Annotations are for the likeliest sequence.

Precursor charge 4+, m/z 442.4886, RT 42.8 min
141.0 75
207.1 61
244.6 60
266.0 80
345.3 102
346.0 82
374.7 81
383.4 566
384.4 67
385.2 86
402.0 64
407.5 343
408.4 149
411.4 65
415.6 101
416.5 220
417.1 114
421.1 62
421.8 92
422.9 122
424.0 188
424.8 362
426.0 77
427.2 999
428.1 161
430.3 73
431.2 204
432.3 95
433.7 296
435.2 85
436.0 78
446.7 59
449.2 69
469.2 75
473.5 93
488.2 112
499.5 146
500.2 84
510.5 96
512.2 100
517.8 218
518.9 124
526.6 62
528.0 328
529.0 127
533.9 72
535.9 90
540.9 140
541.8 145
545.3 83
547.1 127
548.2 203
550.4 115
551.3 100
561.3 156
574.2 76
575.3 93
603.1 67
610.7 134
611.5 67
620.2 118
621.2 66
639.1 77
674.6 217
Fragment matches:
383.4  y(9)^3+
407.5  b(10)^3+
427.2  b(7)-H2O^2+ or b(7)-NH3^2+
449.2  y(7)^2+
517.8  y(8)^2+
528.0  y(13)^3+
541.8  b(9)^2+
548.2  y(4)
620.2  b(5)
639.1  y(10)^2+
674.6  y(11)^2+
Candidates:
1. (+57.02)-KYAAELHLVHWNTK: tentative, 40%
2. K(+57.02)YAAELHLVHWNTK: speculative, 10%
3. KYAAE(+57.02)LHLVHWNTK: speculative, 10%
4. none of these: tentative, 40%
Observed mass: 1765.925 Da

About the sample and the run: The digesting enzyme was trypsin. Tandem mass spectra were obtained by CID. Fragment tolerance: 0.5 m/z.